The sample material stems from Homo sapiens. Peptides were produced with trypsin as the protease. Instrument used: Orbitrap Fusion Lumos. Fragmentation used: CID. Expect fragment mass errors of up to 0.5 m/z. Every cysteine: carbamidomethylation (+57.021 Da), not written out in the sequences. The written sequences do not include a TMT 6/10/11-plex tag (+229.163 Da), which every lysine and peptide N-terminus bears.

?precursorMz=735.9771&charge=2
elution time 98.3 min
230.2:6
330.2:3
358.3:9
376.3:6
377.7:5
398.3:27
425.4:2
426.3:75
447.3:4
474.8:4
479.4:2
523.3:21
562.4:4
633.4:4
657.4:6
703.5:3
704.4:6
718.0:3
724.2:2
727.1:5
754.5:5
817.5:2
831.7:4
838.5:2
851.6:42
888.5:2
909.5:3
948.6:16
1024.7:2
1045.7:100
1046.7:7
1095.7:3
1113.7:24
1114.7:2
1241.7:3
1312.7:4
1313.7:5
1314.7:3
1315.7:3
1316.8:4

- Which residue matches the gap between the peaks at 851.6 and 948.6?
  The gap comes to 97.0. The residue that fits is proline (P), residue mass 97.1.

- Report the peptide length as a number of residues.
  A total of 10 residues.

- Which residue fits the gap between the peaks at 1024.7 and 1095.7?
  The gap equals 71.0 and corresponds to alanine (A), which has a residue mass of 71.0.

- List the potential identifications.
  PVPPPPPIAK
Conf.: very high, 99%
Competing matches: none found

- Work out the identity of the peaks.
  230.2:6 ?
330.2:3 ?
358.3:9 y1-18
376.3:6 y1
377.7:5 y5^2
398.3:27 a2
425.4:2 ?
426.3:75 b2
447.3:4 y2
474.8:4 y7^2
479.4:2 ?
523.3:21 b3
562.4:4 ?
633.4:4 ?
657.4:6 y4
703.5:3 ?
704.4:6 ?
718.0:3 ?
724.2:2 ?
727.1:5 p-18^2
754.5:5 y5
817.5:2 ?
831.7:4 ?
838.5:2 ?
851.6:42 y6
888.5:2 ?
909.5:3 ?
948.6:16 y7
1024.7:2 b8
1045.7:100 y8
1046.7:7 y8 M+1
1095.7:3 b9
1113.7:24 ?
1114.7:2 ?
1241.7:3 ?
1312.7:4 ?
1313.7:5 ?
1314.7:3 ?
1315.7:3 ?
1316.8:4 ?

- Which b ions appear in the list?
  b2, b3, b8 and b9.

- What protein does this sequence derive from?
  CD2-associated protein (CD2AP, Q9Y5K6), residues 416 to 425.

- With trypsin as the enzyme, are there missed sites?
  Missed sites: 0.